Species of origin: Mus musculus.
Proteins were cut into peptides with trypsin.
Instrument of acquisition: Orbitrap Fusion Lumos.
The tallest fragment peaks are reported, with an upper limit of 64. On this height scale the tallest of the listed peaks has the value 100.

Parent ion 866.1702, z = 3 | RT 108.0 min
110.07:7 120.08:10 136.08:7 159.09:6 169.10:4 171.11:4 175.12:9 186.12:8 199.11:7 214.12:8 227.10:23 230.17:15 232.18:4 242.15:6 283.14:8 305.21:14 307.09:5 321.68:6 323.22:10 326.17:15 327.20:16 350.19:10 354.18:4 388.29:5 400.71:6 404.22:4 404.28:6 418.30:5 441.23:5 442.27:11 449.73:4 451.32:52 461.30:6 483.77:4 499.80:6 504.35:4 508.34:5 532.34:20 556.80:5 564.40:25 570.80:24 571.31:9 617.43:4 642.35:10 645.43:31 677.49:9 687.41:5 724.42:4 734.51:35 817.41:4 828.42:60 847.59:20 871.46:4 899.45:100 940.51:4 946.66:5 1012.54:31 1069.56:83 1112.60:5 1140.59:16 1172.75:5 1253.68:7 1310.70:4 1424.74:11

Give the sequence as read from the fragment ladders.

Charge 3+ and m/z 866.1702 put the neutral mass of the precursor at 2595.489 Da.

In the y series, reading runs from the C-terminus and begins at water plus a proton (19.018):
y1 451.32: +432.30 = K(+304.21)
y2 564.40: +113.08 = L/I
y3 677.49: +113.09 = L/I
y4 734.51: +57.02 = G
y5 847.59: +113.08 = L/I
y6 946.66: +99.07 = V
y8 1172.75: +226.09 = a gap that may be E + P (this step gives no order)
Whole peptide (MH+) minus the last y ion: 1423.75 = an open gap

b-ion ladder, read starting at the N-terminus, from a single proton (1.007):
b1 442.27: +441.26 = H with the terminal +304.21
b2 571.31: +129.04 = E
b3 642.35: +71.04 = A
b 828.42: +186.07 = a gap that may be W, or A + D, or E + G (this step gives no order)
b 899.45: +71.03 = A
b 1012.54: +113.09 = L/I
b 1069.56: +57.02 = G
b 1140.59: +71.03 = A
b 1253.68: +113.09 = L/I
b 1310.70: +57.02 = G
b 1424.74: +114.04 = N

From these steps alone: (+304.21)-HEA[186.07]ALGALGN[226.09]VLGLLK(+304.21). Read L as L or I.

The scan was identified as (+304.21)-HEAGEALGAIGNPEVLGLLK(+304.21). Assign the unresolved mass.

Gap 186.07 -> GE (186.064)
Gap 226.09 -> PE (226.095)
The whole peptide comes to 2595.488 Da, against 2595.489 measured.

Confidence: 99%
Marked peaks: 899.45 [b6+]; 1069.56 [b8+]; 828.42 [b5+]; 451.32 [y1+]; 734.51 [y4+]; 1012.54 [b7+]; 564.40 [y2+]; 570.80 [b9++]; 227.10 [int(PE)]; 847.59 [y5+]; 1140.59 [b9+]; 326.17 [int(PEV)]; 305.21 [whole tag]; 1424.74 [b12+]; 442.27 [b1+]; 350.19 [b4++]; 642.35 [b3+]; 677.49 [y3+]; 571.31 [b2+]; 199.11 [int(PE-CO)]; 110.07 [imm. H]; 1253.68 [b10+]; 242.15 [int(ALG)]; 321.68 [b3++]; 1172.75 [y8+]; 441.23 [b6-H2O++]; 946.66 [y6+]; 1112.60 [a9+]; 871.46 [a6+]; 1310.70 [b11+]; 817.41 [b14-NH3++]; 171.11 [int(LG)]